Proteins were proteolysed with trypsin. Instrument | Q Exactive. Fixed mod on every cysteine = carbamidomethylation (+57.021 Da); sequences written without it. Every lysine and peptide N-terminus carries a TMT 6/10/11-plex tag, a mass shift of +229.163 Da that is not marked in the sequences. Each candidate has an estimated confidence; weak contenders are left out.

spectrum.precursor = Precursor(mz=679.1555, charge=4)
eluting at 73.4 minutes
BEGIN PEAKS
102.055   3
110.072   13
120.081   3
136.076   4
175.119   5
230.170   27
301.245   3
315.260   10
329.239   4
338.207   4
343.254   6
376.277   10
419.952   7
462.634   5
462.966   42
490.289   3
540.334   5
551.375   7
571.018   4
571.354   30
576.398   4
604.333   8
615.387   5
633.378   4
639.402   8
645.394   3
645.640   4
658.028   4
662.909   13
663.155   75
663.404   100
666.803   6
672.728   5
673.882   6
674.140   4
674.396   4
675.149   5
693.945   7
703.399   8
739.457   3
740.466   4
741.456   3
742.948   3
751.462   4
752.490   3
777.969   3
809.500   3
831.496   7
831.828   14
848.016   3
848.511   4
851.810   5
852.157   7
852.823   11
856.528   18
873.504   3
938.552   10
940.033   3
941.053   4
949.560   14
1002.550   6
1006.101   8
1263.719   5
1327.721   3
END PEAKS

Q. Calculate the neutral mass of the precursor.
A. Subtract 1.00728 from the m/z and multiply the result by 4: 2712.593 Da.

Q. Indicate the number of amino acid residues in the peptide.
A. 18 amino acid residues.

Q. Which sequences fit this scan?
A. {"IM(ox)NVIGEPIDERGPIKTK": "99%"}

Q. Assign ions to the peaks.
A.
- 102.055: immonium E
- 230.170: intact tag
- 315.260: a1
- 343.254: b1
- 376.277: y1
- 419.952: y7+++
- 462.966: y8+++
- 490.289: b2
- 540.334: b3-CH4SO
- 551.375: y6++
- 571.354: y11+++
- 604.333: b3
- 633.378: y13+++
- 639.402: b4-CH4SO
- 663.155: precursor-CH4SO++++
- 663.404: precursor-CH4SO++++ isotope
- 693.945: y8++
- 703.399: b4
- 742.948: y9-NH3++
- 751.462: y9++
- 752.490: b5-CH4SO
- 848.016: y11-NH3++
- 848.511: y11-NH3++ isotope
- 856.528: y11++
- 873.504: b6
- 938.552: b7-CH4SO
- 941.053: y13-NH3++
- 949.560: y13++
- 1002.550: b7
- 1006.101: y14++
- 1263.719: b10-CH4SO
- 1327.721: b10

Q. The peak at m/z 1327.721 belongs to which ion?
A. m/z 1327.721 corresponds to b10, i.e. the first 10 residues (IMNVIGEPID), charge 1+.

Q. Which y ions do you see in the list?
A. y1, y6, y7, y8, y9, y11, y13 and y14.

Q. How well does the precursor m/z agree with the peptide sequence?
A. Computed m/z 679.1527, giving +4.1 ppm error.

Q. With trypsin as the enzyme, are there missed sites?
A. It contains 2, located after R12 and K16.